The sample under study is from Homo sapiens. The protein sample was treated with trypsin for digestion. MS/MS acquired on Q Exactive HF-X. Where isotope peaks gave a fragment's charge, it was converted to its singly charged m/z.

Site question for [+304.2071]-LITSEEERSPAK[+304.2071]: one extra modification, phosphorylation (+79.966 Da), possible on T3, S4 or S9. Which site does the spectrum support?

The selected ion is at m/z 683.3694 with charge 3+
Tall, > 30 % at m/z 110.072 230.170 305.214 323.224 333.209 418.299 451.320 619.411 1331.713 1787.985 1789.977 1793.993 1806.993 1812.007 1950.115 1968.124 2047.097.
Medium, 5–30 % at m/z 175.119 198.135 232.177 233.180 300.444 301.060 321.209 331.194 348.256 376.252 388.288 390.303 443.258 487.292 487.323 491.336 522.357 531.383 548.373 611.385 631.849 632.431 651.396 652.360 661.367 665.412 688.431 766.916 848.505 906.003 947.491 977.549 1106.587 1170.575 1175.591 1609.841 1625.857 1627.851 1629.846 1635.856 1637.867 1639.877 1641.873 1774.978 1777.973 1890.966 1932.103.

The site of modification is S9; the peptide is [+304.2071]-LITSEEERS[+79.9663]PAK[+304.2071]. Ion evidence (b8++ at 631.849, b5 at 848.505 and b6 at 977.549) fits S9, not S4. b8++ at 631.849, b5 at 848.505 and b6 at 977.549: consistent with S9, not with T3.

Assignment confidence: 0.99
Fragment annotation: 451.320: y1, 522.357: y2, 619.411: y3, 418.299: b1, 531.383: b2, 632.431: b3, 848.505: b5, 977.549: b6, 1106.587: b7, 631.849: b8++, 688.431: y4-H3PO4, 487.292: y6-H3PO4++, 766.916: y11-H3PO4++, 1331.713: b9-H3PO4, 390.303: a1, 305.214: whole tag